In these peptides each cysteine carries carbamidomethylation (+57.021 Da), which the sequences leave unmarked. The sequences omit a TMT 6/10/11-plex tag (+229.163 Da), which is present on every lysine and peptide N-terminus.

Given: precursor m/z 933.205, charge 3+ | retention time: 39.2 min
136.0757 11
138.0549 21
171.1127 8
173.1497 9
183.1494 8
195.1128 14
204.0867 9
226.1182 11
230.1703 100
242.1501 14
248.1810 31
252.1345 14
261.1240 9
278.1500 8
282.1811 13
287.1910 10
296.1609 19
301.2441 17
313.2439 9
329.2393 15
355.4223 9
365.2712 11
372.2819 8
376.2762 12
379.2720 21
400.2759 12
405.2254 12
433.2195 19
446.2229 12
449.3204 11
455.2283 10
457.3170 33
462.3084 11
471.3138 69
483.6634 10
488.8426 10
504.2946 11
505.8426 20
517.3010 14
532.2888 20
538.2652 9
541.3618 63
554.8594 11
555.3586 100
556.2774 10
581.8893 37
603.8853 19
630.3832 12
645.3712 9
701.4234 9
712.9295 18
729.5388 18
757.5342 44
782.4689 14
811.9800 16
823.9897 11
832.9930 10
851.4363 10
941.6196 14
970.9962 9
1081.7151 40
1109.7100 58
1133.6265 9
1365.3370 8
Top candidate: GIKPSPAPPPYTPPTHVLQTQI, probability 0.90
Elemental formula: C125[13C]8H211N29[15N]2O34
Theoretical neutral mass: 2796.5944 Da
Matched intensity: 56%
Cleavages seen: 9 of 21
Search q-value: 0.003
From protein: Copine-8 (Cpne8, B5DEX3)
Protein positions: 556-577
Organism: Rattus norvegicus
Precursor neutral mass: 2796.593 Da
Peak labels: {"y6": 701.4234, "y10": 1133.6265, "b1": 287.1910, "b2": 400.2759, "b3": 757.5342, "b3^2": 379.2720, "b5": 941.6196, "b5^2": 471.3138, "b7": 1109.7100, "b7^2": 555.3586, "b8^2": 603.8853, "b11^2": 782.4689, "b12^2": 832.9930, "y2-H2O": 242.1501, "b5-H2O^2": 462.3084, "b12-H2O^2": 823.9897, "a2": 372.2819, "a3": 729.5388, "a7": 1081.7151, "int(TPP-H2O)": 278.1500, "int(TPP)": 296.1609, "int(PPTH)": 433.2195, "int(PPPY)": 455.2283, "int(PPTHV)": 532.2888, "int(PPPYT)": 556.2774, "int(PPTHVL)": 645.3712, "Y immonium": 136.0757, "whole tag": 230.1703}

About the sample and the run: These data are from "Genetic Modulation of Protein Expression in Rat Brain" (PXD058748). This one is from Rattus norvegicus. The sample: material: whole brain. Proteins were proteolysed with trypsin. Fragmentation by HCD; spectra measured on Orbitrap Fusion.